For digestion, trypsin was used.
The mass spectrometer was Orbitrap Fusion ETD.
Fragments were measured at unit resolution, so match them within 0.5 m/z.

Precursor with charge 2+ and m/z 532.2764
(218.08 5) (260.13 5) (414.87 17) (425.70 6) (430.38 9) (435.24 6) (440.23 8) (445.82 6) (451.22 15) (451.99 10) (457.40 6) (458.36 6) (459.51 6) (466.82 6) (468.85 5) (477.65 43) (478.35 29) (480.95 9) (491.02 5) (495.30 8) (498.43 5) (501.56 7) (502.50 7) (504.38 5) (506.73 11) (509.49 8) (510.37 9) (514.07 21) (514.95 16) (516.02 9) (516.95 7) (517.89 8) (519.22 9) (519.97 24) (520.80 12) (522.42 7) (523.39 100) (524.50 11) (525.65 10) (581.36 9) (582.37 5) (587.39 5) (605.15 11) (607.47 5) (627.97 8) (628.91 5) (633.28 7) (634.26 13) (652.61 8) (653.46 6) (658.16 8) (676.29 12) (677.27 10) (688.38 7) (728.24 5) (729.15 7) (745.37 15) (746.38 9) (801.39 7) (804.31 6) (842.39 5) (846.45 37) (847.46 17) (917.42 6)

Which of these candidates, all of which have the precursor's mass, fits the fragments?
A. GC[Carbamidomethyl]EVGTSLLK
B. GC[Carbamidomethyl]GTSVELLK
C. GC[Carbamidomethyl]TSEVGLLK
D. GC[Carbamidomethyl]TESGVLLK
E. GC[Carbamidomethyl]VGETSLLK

Answer: C, GC[Carbamidomethyl]TSEVGLLK. Matched b and y fragment ions: 6 for A, 7 for B, 9 for C, 6 for D and 5 for E.

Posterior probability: 99%
Fragment matches: 218.08 [b2]; 260.13 [y2]; 430.38 [y4]; 523.39 [precursor-H2O 2+]; 634.26 [b6]; 745.37 [y7]; 746.38 [y7 isotope]; 804.31 [b8]; 846.45 [y8]; 847.46 [y8 isotope]; 917.42 [b9]